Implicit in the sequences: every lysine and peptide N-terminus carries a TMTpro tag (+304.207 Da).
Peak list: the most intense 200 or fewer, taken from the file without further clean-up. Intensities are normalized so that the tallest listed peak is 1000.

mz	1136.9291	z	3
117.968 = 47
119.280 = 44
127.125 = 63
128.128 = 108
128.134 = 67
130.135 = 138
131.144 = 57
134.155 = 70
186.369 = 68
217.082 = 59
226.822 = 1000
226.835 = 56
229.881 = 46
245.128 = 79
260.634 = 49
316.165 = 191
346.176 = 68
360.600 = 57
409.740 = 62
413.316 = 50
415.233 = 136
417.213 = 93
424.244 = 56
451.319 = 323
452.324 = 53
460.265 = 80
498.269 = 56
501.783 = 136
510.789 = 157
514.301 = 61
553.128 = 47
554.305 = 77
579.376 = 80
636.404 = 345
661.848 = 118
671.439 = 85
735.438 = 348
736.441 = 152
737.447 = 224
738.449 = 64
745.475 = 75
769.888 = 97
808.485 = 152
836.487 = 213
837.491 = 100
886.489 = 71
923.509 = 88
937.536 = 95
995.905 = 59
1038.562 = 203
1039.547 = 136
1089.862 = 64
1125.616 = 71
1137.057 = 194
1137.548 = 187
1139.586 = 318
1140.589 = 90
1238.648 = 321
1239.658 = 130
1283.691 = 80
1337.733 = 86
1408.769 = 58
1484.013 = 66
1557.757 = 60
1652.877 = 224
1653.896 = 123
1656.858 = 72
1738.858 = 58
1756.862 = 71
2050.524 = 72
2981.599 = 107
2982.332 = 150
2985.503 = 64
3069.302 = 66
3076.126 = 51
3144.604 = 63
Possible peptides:
- M[Oxidation]VAITTTSGTGSEVTPFAVVTDDATGQK	0.80
- M[Oxidation]IAVTTTSGTGSEVTPFAVVTDDATGQK	0.05
The fragments do not clearly separate these candidates.
Neutral mass: 3407.765 Da
Fragment ions, assuming the first:
451.319 y1
579.376 y2
636.404 y3
737.447 y4
808.485 y5
923.509 y6
1139.586 y8
1238.648 y9
1337.733 y10
1408.769 y11
1652.877 y13
735.438 b4
836.487 b5
937.536 b6
1125.616 b8
1283.691 b10
671.439 b4-CH4SO
217.082 int. SE
245.128 int. PF
316.165 int. PFA
346.176 int. TPF
415.233 int. PFAV
417.213 int. TPFA
514.301 int. PFAVV
127.125 reporter
128.128 reporter
128.134 reporter
130.135 reporter
131.144 reporter
134.155 reporter
452.324 y1 13C
736.441 b4 13C
738.449 y4 13C
837.491 b5 13C
1140.589 y8 13C
1239.658 y9 13C

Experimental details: Enzyme: trypsin. Instrument | Orbitrap Fusion Lumos.